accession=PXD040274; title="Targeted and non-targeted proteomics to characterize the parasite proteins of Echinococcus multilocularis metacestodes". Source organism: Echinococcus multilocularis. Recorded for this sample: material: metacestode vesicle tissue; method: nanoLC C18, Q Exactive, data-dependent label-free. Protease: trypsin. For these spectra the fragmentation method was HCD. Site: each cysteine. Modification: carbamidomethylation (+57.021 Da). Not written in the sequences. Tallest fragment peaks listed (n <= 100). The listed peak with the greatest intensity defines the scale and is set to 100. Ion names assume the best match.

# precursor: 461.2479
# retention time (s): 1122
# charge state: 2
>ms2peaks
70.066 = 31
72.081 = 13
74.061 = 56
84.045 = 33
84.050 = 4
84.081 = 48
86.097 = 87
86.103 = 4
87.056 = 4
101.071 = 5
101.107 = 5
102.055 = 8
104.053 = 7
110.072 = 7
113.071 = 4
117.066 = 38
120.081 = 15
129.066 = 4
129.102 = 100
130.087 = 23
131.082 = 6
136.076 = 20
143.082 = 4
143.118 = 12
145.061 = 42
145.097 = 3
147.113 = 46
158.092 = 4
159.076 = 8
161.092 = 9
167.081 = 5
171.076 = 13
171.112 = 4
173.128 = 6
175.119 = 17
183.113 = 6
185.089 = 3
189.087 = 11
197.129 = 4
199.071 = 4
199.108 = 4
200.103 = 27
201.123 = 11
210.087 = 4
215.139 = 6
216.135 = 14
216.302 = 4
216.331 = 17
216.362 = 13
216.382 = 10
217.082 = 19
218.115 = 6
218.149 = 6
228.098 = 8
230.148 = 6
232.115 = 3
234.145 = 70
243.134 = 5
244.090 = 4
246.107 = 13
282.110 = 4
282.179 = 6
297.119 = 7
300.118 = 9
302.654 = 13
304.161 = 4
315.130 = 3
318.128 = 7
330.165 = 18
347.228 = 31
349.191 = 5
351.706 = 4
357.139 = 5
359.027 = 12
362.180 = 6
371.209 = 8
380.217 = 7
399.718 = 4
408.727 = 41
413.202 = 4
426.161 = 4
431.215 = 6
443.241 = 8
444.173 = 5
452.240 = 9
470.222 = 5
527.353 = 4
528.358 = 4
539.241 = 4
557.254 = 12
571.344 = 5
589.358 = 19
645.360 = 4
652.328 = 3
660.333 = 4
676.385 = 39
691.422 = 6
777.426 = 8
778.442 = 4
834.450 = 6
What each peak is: T immonium 74.061, E-H2O immonium 84.045, K-NH3 immonium 84.081, L/I immonium 86.097, K immonium 101.107, E immonium 102.055, a(2) 117.066, y(1)-H2O 129.102, y(1)-NH3 130.087, b(2) 145.061, y(1) 147.113, y(2)-H2O 216.135, a(3) 218.115, b(3)-H2O 228.098, y(2) 234.145, b(3) 246.107, TSE-H2O internal 300.118, b(4)-H2O 315.130, TSE internal 318.128, SEL internal 330.165, y(3) 347.228, y(7)-H2O++ 380.217, y(8)-H2O++ 408.727, TSEL internal 431.215, b(5)-H2O 444.173, p-H2O++ 452.240, b(6)-H2O 557.254, y(5)-H2O 571.344, y(5) 589.358, y(6) 676.385, y(7) 777.426, y(8) 834.450
Best candidate: SGTSELLSK (almost certain)
Mods: none; Molecular formula: C38H68N10O16; Precursor mass error: -0.2 ppm; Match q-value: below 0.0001; From protein: Endoplasmin (EmuJ_001043900, A0A068YD70); Protein's organism: Echinococcus multilocularis; Residues the ladder does not order: E5-L6